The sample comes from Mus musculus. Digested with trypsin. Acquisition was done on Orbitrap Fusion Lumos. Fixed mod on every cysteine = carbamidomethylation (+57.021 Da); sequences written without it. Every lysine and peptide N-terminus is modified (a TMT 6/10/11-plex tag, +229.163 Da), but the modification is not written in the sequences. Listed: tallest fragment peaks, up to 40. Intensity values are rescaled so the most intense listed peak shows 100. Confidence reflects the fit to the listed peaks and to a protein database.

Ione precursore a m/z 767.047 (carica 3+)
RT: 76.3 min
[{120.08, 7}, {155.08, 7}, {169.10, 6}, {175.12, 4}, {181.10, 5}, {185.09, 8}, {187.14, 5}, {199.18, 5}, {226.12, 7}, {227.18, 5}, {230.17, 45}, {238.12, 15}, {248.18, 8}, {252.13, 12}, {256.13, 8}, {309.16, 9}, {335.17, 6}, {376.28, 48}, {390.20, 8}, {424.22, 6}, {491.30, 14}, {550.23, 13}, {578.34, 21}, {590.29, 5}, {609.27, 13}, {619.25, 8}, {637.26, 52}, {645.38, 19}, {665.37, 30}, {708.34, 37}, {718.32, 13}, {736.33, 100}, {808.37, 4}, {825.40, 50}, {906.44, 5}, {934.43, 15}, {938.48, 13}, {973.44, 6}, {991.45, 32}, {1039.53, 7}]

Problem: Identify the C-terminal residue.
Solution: Lysine (K).

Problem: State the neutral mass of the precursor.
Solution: 2298.119 Da, found by subtracting 1.00728 from the m/z and multiplying the difference by 3.

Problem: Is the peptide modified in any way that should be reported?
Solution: Negative.

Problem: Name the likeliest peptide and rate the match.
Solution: CCSVPTGPATTICSSDK, probability 99%

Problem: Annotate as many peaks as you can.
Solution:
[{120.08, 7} ?, {155.08, 7} GP internal, {169.10, 6} PA internal, {175.12, 4} ?, {181.10, 5} ?, {185.09, 8} ?, {187.14, 5} ?, {199.18, 5} ?, {226.12, 7} GPA internal, {227.18, 5} ?, {230.17, 45} whole tag, {238.12, 15} PTG-H2O internal, {248.18, 8} ?, {252.13, 12} ?, {256.13, 8} PTG internal, {309.16, 9} ?, {335.17, 6} ?, {376.28, 48} y1+, {390.20, 8} b1+, {424.22, 6} PTGPA internal, {491.30, 14} y2+, {550.23, 13} b2+, {578.34, 21} y3+, {590.29, 5} ?, {609.27, 13} a3+, {619.25, 8} b3-H2O+, {637.26, 52} b3+, {645.38, 19} ?, {665.37, 30} y4+, {708.34, 37} a4+, {718.32, 13} b4-H2O+, {736.33, 100} b4+, {808.37, 4} y5-NH3+, {825.40, 50} y5+, {906.44, 5} a6+, {934.43, 15} b6+, {938.48, 13} y6+, {973.44, 6} b7-H2O+, {991.45, 32} b7+, {1039.53, 7} y7+]